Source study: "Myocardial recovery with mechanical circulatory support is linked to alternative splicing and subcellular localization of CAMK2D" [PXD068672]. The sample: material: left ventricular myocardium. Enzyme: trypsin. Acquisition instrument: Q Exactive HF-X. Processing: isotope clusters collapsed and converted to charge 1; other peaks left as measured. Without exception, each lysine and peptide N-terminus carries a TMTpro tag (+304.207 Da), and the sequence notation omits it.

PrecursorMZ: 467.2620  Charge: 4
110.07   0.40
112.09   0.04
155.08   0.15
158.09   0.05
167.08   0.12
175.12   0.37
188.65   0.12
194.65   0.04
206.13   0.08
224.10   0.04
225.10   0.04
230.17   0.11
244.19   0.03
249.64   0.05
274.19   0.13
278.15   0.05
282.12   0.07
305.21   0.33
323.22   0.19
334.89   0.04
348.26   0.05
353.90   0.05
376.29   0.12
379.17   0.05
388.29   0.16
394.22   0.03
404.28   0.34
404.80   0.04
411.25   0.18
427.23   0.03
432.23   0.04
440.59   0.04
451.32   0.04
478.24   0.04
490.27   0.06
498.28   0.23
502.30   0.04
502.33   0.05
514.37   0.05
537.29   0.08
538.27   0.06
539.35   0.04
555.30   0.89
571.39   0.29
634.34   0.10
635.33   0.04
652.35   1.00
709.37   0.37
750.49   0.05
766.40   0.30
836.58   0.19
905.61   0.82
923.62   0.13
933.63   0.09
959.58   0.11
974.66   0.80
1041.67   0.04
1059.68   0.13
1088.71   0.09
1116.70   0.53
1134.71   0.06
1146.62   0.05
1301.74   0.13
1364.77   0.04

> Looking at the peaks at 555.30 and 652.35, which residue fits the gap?
The observed gap, 97.05, agrees with the residue mass of proline (P), 97.05.

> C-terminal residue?
Arginine [R].

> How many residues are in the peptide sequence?
It contains 12 residues.

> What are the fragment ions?
110.07 [H immonium], 112.09 [R-NH3 immonium], 155.08 [internal-PG], 158.09 [y1-NH3], 175.12 [y1], 206.13 [y3^2+], 225.10 [internal-SH], 249.64 [y4^2+], 274.19 [y2], 278.15 [y5^2+], 282.12 [internal-GSH], 305.21 [cleaved tag], 376.29 [a1], 379.17 [internal-PGSH], 394.22 [y3-NH3], 404.28 [b1], 411.25 [y3], 432.23 [y9^2+], 478.24 [internal-PGSHV], 498.28 [y4], 502.30 [b3^2+], 537.29 [y5-H2O], 538.27 [y5-NH3], 555.30 [y5], 634.34 [y6-H2O], 635.33 [y6-NH3], 652.35 [y6], 709.37 [y7], 766.40 [y8], 836.58 [b2], 905.61 [b3-H3PO4], 1059.68 [b5-H3PO4], 1116.70 [b6-H3PO4], 1364.77 [y11-H3PO4]

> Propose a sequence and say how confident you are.
VKS[Phospho]PGGPGSHVR - near certain

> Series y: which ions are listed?
y1, y2, y3, y4, y5, y6, y7, y8 and y9.

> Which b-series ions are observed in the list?
b1, b2 and b3.